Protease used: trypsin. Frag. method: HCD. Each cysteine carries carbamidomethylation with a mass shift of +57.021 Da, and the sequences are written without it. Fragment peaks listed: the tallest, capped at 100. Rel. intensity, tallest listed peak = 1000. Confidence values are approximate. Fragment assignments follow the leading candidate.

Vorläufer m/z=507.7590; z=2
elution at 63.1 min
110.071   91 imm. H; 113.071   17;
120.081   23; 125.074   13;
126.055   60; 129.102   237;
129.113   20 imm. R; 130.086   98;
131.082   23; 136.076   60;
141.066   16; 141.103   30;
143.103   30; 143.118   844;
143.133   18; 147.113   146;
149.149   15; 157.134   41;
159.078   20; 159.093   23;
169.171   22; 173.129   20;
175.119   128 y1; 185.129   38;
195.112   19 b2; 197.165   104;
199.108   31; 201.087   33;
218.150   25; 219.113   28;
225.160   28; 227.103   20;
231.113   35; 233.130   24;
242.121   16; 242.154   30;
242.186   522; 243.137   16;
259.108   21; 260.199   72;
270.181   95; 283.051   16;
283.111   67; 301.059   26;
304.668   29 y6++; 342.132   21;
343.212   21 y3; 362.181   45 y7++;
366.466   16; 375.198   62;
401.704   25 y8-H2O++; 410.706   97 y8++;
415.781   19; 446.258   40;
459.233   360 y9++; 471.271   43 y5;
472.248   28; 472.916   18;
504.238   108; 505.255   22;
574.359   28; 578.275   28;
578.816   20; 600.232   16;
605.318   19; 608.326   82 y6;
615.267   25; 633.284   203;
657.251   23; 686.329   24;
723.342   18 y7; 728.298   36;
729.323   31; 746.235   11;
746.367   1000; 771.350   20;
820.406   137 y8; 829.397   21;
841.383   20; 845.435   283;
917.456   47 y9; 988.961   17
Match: PPPDHGAPAR (firm, 99%)
Molecular formula: C44H67N15O13
Calculated monoisotopic mass: 1013.5043 Da
Intensity explained: 18%
Observed mass: 1013.503 Da
Order not fixed by the main ion series: G6-A7, P8-A9